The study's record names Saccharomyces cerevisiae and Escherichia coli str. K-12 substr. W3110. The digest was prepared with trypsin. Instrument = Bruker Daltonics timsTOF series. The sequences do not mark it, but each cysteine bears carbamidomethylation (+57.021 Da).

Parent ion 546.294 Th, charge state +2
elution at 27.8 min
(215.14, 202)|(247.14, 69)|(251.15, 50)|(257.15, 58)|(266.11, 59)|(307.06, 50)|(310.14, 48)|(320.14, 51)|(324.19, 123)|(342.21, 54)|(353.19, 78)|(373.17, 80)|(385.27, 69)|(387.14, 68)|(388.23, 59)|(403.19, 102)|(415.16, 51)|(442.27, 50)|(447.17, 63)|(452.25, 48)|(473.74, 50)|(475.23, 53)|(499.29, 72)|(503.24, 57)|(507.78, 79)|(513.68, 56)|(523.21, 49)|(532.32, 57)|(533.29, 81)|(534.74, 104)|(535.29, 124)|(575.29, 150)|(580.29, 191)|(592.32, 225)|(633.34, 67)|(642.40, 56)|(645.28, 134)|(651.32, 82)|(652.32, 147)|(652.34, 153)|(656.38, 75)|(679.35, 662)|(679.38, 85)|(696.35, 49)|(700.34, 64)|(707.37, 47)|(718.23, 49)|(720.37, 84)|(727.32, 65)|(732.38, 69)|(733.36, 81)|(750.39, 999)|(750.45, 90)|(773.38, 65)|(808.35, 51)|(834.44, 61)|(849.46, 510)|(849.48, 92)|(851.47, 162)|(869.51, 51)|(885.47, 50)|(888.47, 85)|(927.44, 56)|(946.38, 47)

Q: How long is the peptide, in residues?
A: A total of 10 residues.

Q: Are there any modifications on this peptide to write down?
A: Nope.

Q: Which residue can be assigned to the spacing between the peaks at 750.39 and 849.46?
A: The spacing of 99.07 matches valine (V), whose residue mass is 99.07.

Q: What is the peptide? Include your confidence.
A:
  ELVASGFNRV (99%)

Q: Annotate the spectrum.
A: 215.14 a2 | 324.19 b3-H2O | 388.23 y3 | 535.29 y4 | 575.29 y5-NH3 | 592.32 y5 | 679.35 y6 | 732.38 y7-H2O | 733.36 y7-NH3 | 750.39 y7 | 849.46 y8

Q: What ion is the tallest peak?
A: m/z 750.39 is due to y7, that is, the last 7 residues (ASGFNRV), charge 1+.

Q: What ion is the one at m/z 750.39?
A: Peak m/z 750.39 -> y7: the last 7 residues (ASGFNRV), charge 1+.

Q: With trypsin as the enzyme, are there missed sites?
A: Uncut after R9; total 1.

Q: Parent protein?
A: Dihydroorotase (pyrC, Q8X8N8, Escherichia coli), residues 237 to 246.